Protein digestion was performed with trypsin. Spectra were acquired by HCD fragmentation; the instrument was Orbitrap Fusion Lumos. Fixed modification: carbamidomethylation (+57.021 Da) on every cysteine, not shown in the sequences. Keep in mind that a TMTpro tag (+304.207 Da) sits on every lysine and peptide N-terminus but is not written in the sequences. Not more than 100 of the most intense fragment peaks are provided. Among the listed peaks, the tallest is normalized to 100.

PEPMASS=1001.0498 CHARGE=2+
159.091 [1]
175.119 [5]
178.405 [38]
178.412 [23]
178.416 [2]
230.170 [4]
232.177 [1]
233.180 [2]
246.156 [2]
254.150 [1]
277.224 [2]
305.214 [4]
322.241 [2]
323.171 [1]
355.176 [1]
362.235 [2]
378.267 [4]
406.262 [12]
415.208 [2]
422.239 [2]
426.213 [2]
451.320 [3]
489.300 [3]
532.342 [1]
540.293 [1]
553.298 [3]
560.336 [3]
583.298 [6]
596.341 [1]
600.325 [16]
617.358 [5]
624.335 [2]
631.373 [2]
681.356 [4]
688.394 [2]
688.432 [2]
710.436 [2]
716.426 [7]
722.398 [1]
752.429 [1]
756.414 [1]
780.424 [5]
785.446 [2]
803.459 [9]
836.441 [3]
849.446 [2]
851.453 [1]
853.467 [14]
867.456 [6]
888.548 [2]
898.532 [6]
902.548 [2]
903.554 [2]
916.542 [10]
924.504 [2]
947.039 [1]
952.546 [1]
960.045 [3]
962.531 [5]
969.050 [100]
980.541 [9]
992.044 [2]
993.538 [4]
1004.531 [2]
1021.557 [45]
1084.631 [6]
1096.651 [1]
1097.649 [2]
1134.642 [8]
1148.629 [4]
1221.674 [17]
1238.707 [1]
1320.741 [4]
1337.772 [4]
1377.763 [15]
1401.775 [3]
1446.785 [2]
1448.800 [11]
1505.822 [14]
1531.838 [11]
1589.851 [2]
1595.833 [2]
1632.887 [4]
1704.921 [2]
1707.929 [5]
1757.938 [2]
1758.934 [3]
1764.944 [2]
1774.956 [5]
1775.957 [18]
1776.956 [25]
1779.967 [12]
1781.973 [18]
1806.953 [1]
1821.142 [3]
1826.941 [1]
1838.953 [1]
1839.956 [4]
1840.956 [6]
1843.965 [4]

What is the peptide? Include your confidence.
TM(ox)AGVSLPAPGVPAWAR - near certain, 99%

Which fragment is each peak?
precursor-64^2+	969.050
y10	1021.557
y12	1221.674
y5	600.325
y14	1377.763
y8	853.467
b1	406.262
y16-64	1531.838
y15	1448.800
b7-64	916.542
b7	980.541
b6-64	803.459
y11	1134.642
b5-64	716.426
b6	867.456
y5-17	583.298
b9-64	1084.631
b4-64	617.358
b5	780.424
b7-18	962.531
y1	175.119
a1	378.267
cleaved tag	305.214
y13	1320.741
b12-64	1337.772
b4	681.356
b9	1148.629
b3-64	560.336
b12	1401.775
y8-17	836.441
b2	553.298
b2-64	489.300
y10-17	1004.531
precursor-18^2+	992.044
int. PAPGV	422.239
int. PAWA	426.213
b3	624.335
y9	924.504
b6-18	849.446
y16	1595.833
y3-17	415.208
y2	246.156
a3	596.341
a5	752.429
int. PAW	355.176
a7	952.546
immonium W	159.091
b11-64	1238.707
y7	756.414
int. PAPG	323.171
int. PGV	254.150
Likely co-fragmented peptide: TPQGPPEIYSDTQFPSLQSTAK/3 at m/z 1000.87, with y1 451.320, b3 631.373, b4 688.394, y4 710.436, b5 785.446